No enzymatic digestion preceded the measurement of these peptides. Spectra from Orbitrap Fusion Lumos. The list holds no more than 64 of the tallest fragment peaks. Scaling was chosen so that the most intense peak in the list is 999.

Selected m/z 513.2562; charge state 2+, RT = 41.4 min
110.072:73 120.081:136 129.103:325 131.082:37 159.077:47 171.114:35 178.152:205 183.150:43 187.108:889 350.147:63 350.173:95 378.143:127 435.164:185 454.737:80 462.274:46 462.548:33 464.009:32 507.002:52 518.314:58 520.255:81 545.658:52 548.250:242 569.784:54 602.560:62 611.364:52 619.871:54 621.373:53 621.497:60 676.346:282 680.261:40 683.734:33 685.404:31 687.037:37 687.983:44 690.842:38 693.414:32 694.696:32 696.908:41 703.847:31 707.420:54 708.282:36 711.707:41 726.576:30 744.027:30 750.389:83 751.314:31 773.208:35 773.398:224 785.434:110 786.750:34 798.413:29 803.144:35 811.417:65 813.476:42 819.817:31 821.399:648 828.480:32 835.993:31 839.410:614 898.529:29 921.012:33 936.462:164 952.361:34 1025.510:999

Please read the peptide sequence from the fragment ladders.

In neutral form, the 2+ precursor at m/z 513.2562 has a mass of 1024.498 Da.

Reading from the C-terminal end, the y series starts at water plus a proton (19.018):
y2 187.108: +168.090 = a gap that fits A + P (order open)
y3 350.173: +163.065 = Y
y 785.434: +435.261 = a gap, left open
The last y ion falls 240.07 short of MH+, which corresponds to a gap that fits C + H (order open)

For the b series, read from the N-terminus and start from a proton (1.007):
b 378.143: +377.136 = a gap, left open
b 435.164: +57.021 = G
b 548.250: +113.086 = L/I
b 676.346: +128.096 = K
b 839.410: +163.064 = Y
b 936.462: +97.052 = P
From the final b ion to the full peptide (MH+, water subtracted): 71.03 = A

From b 378.143, y 785.434 and the neutral mass: 137.06 = H

That gives (240.07 Da)HGLKYPA; these steps do not settle the rest. Mass does not tell L from I, so L stands for either.

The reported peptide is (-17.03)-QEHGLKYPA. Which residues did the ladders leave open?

(-17.03)-QE accounts for the 240.07 gap (calc. 240.075).
Calculated mass 1024.498 Da; observed 1024.498 Da.

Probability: 99%
Identified fragments:
110.07  imm. H
171.11  internal GL
187.11  y2
350.15  a3
350.17  y3
378.14  b3
435.16  b4
462.27  internal GLKY
520.26  a5
548.25  b5
676.35  b6
785.43  y7
811.42  a7
821.40  b7-H2O
839.41  b7
936.46  b8
1025.51  precursor